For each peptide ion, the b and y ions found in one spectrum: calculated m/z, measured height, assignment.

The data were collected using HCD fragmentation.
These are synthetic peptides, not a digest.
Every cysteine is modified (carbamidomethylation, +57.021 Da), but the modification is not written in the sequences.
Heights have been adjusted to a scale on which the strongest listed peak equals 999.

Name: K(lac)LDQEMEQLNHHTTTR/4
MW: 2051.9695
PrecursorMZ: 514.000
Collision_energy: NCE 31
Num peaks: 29
175.119 773 y1
215.121 10 b3++
276.167 64 y2
308.164 220 y5++
314.207 877 b2
327.174 41 y8+++
343.671 27 b5++
376.694 501 y6++
429.234 444 b3
433.715 419 y7++
456.554 121 y11+++
478.262 430 y4
480.226 54 b11+++
490.257 628 y8++
554.286 469 y9++
557.293 627 b4
593.277 38 b14+++
615.321 882 y5
618.808 950 y10++
651.306 38 b10++
684.328 395 y11++
686.336 999 b5
748.849 148 y12++
752.380 182 y6
817.376 81 b6
866.423 213 y7
870.392 112 y14++
946.419 6 b7
979.507 54 y8

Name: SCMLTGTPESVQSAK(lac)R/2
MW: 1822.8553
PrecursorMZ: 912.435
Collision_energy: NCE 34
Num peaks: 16
175.119 95 y1
375.235 21 y2
446.272 27 y3
533.304 69 y4
537.283 22 y9++
650.264 26 b6
661.363 88 y5
760.431 35 y6
847.463 125 y7
976.506 43 y8
1073.559 999 y9
1174.606 125 y10
1231.628 388 y11
1332.675 388 y12
1445.759 100 y13
1576.800 34 y14

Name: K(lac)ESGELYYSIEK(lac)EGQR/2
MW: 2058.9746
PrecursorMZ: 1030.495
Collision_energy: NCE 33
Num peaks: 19
175.119 584 y1
303.178 59 y2
330.166 404 b2
360.199 290 y3
417.198 229 b3
474.219 85 b4
489.242 185 y4
603.262 99 b5
689.358 313 y5
716.346 60 b6
818.400 328 y6
931.484 175 y7
1018.516 748 y8
1181.580 999 y9
1344.643 848 y10
1457.727 466 y11
1586.770 90 y12
1643.791 187 y13
1730.823 277 y14

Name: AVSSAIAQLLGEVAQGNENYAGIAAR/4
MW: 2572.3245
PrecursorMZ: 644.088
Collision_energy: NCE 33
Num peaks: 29
171.113 370 b2
175.119 156 y1
215.642 12 y4++
246.156 106 y2
258.145 81 b3
279.672 13 y6++
317.193 421 y3
345.177 22 b4
416.214 124 b5
430.277 95 y4
487.299 999 y5
529.298 154 b6
558.336 819 y6
600.335 89 b7
632.307 29 y12++
667.826 22 y13++
721.399 313 y7
728.394 183 b8
835.442 319 y8
841.478 195 b9
954.562 39 b10
964.485 154 y9
1011.583 16 b11
1078.528 96 y10
1135.549 510 y11
1140.626 53 b12
1263.608 111 y12
1334.645 113 y13
1433.713 26 y14

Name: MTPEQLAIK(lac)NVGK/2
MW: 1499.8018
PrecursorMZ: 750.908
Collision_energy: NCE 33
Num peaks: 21
147.113 148 y1
204.134 371 y2
233.095 174 b2
303.203 150 y3
401.245 39 y7++
417.246 365 y4
459.191 18 b4
521.816 15 y9++
587.249 18 b5
617.362 666 y5
634.864 616 y11++
685.388 57 y12++
730.446 540 y6
771.371 18 b7
801.483 999 y7
884.455 14 b8
914.567 638 y8
1042.625 494 y9
1171.668 246 y10
1268.721 419 y11
1369.769 28 y12

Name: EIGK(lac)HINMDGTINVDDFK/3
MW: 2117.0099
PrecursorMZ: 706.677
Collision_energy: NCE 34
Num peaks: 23
147.113 307 y1
243.134 87 b2
294.181 589 y2
300.155 67 b3
369.177 52 y6++
409.208 235 y3
524.235 423 y4
623.304 291 y5
637.330 134 b5
737.346 999 y6
750.414 48 b6
809.880 55 y14++
850.430 451 y7
864.457 105 b7
938.449 50 y16++
951.478 159 y8
995.498 58 b8
1008.500 322 y9
1110.525 48 b9
1123.527 220 y10
1268.594 59 b11
1368.610 83 y12
1481.694 42 y13

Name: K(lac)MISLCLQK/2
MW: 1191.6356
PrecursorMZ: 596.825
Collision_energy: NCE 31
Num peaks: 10
147.113 399 y1
275.171 325 y2
332.164 999 b2
388.255 488 y3
403.201 33 b6++
445.248 383 b3
496.767 50 y8++
548.286 51 y4
645.364 101 b5
992.527 32 y8